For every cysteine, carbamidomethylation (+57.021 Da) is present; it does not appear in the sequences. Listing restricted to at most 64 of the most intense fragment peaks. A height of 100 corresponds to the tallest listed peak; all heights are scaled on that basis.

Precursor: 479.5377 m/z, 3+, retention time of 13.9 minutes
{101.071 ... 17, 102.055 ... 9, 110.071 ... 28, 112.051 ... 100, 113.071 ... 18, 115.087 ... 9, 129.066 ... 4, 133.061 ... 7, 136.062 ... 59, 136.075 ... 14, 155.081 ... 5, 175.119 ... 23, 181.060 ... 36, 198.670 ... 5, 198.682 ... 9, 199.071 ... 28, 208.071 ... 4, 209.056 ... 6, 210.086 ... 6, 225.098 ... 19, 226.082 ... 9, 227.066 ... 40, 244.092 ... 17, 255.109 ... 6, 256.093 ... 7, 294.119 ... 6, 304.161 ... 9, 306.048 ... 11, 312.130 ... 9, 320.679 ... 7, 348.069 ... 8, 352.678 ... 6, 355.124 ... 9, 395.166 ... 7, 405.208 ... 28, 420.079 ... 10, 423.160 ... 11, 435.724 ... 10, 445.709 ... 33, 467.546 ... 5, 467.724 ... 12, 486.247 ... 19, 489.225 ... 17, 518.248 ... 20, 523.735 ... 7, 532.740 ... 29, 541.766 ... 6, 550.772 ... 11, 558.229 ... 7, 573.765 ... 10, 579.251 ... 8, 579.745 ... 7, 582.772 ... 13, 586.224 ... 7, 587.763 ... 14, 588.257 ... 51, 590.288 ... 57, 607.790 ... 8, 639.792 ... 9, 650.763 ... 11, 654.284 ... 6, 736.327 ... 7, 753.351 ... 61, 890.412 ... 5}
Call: QDQ[Deamidated]SSHYGQTER
Assignment confidence: 0.80
Close rivals: Q[Deamidated]DQSSHYGQTER [0.15]
Precursor neutral mass: 1435.591 Da
Peak identities (first sequence): y1 at 175.119; y2 at 304.161; y3 at 405.208; y5 at 590.288; y6 at 753.351; y7 at 890.412; y7^2 at 445.709; y8^2 at 489.225; y9^2 at 532.740; b2 at 244.092; y6-NH3 at 736.327; y9-H2O^2 at 523.735; y10-H2O^2 at 588.257; b2-H2O at 226.082; b2-NH3 at 227.066; b3-H2O at 355.124; a1 at 101.071; int. SH at 225.098; int. SSH-H2O at 294.119; int. SSH at 312.130; imm(E) at 102.055; imm(H) at 110.071; imm(Y) at 136.075

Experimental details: Species sampled: Homo sapiens. Conditions of this sample: material: saliva; clinical group: healthy; fraction: 8. The peptides come from proteins digested with trypsin. Fragmented using HCD.